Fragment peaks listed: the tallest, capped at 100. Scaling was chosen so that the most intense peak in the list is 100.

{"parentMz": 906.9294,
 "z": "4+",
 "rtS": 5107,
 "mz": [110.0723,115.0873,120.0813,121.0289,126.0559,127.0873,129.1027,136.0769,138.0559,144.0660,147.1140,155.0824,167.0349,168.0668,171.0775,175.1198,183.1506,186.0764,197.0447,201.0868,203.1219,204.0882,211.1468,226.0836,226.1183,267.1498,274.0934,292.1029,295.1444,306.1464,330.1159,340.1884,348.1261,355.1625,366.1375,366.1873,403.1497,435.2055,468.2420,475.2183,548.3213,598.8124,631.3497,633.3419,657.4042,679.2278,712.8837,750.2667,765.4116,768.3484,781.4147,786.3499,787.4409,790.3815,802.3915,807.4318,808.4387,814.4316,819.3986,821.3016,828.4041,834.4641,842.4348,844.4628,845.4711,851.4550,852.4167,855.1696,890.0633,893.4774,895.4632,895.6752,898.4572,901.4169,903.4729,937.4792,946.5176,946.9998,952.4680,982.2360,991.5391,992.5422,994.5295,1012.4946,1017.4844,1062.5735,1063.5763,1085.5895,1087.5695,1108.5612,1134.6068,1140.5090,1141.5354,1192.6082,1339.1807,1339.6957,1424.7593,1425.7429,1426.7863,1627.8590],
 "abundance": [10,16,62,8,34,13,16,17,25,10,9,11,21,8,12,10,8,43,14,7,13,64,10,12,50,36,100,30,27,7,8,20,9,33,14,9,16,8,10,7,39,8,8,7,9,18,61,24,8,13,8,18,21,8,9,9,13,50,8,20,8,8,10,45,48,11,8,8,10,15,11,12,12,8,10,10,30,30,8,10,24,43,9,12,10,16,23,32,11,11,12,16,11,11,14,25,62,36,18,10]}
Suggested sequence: none found
Measured neutral mass: 3623.688 Da

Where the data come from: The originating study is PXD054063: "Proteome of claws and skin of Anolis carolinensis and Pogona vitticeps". Organisms in this study: Anolis carolinensis and Pogona vitticeps. Recorded for this sample: material: back skin. Peptides were produced with trypsin as the protease. Fragment spectra were generated by HCD and measured on Orbitrap Exploris 480.